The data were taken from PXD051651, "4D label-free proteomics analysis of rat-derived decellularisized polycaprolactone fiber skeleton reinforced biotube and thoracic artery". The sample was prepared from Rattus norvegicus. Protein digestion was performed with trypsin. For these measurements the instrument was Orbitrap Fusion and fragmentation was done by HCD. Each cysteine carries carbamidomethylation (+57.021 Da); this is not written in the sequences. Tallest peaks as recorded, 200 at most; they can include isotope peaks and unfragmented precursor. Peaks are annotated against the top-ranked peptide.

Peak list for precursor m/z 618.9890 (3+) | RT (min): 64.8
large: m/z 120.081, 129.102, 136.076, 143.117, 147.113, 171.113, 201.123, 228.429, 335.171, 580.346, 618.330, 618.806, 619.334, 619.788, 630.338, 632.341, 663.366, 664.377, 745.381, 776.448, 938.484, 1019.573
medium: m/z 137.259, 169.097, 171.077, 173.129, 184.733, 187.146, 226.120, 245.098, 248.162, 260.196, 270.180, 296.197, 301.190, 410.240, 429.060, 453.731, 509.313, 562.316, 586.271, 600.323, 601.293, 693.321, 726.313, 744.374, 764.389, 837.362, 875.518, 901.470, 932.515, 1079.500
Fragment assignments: y1-H2O at 129.102; immonium Y at 136.076; y1 at 147.113; a2 at 173.129; b2 at 201.123; y2 at 248.162; int. GVL at 270.180; b3-H2O at 296.197; y5 at 562.316; y12^2+ at 632.341; y6 at 663.366; y7 at 776.448; y8 at 875.518; y10 at 1019.573; b10 at 1079.500
Best hit: VTLYDPM(ox)SGVLTSVQTK
Assignment confidence: 99%
Modifications: oxidation on M7; Chemical formula: C81H135N19O28S; Calculated mass: 1853.9445 Da; Mass error: +0.4 ppm; Share of listed intensity explained: 30%; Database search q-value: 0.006; Observed mass: 1853.945 Da; Residues whose order the peaks leave open: V1-T2, L3-D5, P6-M7, S8-G9, S13-Q15